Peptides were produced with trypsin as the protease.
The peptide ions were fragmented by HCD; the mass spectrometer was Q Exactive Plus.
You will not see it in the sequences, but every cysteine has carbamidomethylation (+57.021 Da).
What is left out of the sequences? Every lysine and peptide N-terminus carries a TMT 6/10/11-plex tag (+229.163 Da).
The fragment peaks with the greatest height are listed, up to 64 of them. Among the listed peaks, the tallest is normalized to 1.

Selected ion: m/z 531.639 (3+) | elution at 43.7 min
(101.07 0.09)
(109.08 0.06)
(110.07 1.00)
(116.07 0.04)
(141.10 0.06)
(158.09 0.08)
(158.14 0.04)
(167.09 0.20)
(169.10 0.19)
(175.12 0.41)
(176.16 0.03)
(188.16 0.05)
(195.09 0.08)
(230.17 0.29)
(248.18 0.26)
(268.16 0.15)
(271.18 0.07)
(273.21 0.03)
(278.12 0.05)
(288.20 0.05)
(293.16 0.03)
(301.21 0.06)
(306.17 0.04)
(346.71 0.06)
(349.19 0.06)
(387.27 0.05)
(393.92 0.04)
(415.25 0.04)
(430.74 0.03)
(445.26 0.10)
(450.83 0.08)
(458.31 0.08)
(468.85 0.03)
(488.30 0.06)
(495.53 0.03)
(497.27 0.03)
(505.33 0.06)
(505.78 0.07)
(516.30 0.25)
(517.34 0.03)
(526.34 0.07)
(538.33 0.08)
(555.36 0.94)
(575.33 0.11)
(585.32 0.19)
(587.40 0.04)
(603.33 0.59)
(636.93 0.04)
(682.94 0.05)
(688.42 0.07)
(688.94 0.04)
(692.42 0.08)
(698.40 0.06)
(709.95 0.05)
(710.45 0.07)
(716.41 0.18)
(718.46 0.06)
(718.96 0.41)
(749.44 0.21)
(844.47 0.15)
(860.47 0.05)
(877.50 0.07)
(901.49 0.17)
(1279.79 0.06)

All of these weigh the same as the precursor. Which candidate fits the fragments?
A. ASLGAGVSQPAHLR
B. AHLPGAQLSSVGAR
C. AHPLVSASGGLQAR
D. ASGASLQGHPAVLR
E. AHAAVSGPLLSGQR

D, that is, ASGASLQGHPAVLR. b and y ions matched: 3 for A, 2 for B, 3 for C, 16 for D and 2 for E.

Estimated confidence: very high
Fragment ions:
- 101.07: Q immonium
- 110.07: H immonium
- 141.10: int(PA-CO)
- 158.09: y1-NH3
- 167.09: int(GH-CO)
- 169.10: int(PA)
- 175.12: y1
- 195.09: int(GH)
- 230.17: whole tag
- 268.16: int(PAV)
- 271.18: y2-NH3
- 273.21: a1
- 288.20: y2
- 301.21: b1
- 346.71: y6^2+
- 387.27: y3
- 430.74: y8-NH3^2+
- 445.26: b3
- 458.31: y4
- 488.30: a4
- 516.30: b4
- 538.33: y5-NH3
- 555.36: y5
- 575.33: a5
- 585.32: b5-H2O
- 603.33: b5
- 688.42: a6
- 692.42: y6
- 698.40: b6-H2O
- 716.41: b6
- 749.44: y7
- 844.47: b7
- 860.47: y8-NH3
- 877.50: y8
- 901.49: b8